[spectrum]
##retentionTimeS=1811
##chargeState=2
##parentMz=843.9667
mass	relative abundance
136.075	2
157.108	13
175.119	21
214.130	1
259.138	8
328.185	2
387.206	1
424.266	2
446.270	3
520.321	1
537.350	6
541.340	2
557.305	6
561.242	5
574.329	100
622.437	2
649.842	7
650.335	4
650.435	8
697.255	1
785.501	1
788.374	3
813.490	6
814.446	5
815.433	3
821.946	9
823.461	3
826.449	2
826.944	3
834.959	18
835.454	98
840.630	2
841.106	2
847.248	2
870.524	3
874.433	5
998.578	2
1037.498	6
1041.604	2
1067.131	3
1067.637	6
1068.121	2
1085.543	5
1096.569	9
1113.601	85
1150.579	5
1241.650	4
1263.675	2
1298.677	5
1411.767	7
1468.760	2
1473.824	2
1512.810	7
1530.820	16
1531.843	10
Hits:
1. RGPLIIYGQDQGLTR (99%)
Precursor mass error: -1.5 ppm; Cleavages seen: 13 of 14; Protein's organism: Nezara viridula; Measured neutral mass: 1685.919 Da; Order not fixed by the main ion series: P3-L4
Explained peaks: 136.075 is imm Y, 157.108 is y1-H2O+, 175.119 is y1+, 214.130 is b2+, 259.138 is y2-NH3+, 424.266 is b4+, 446.270 is y4+, 520.321 is b5-NH3+, 537.350 is b5+, 557.305 is b10++, 574.329 is y5+, 622.437 is a6+, 649.842 is b12++, 650.435 is b6+, 785.501 is a7+, 813.490 is b7+, 834.959 is parent-H2O++, 835.454 is parent-NH3++, 870.524 is b8+, 874.433 is y8+, 998.578 is b9+, 1037.498 is y9+, 1096.569 is b10-NH3+, 1113.601 is b10+, 1150.579 is y10+, 1241.650 is b11+, 1263.675 is y11+, 1298.677 is b12+, 1411.767 is b13+, 1512.810 is b14+, 1530.820 is y14+

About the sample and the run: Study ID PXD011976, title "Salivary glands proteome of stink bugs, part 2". The sample was taken from Nezara viridula. Experimental condition: material: salivary glands; sex and stage: mature female; extract: soluble protein extract, trypsin digest. Peptides were generated by digestion with trypsin. The peptides were measured on Q Exactive Plus.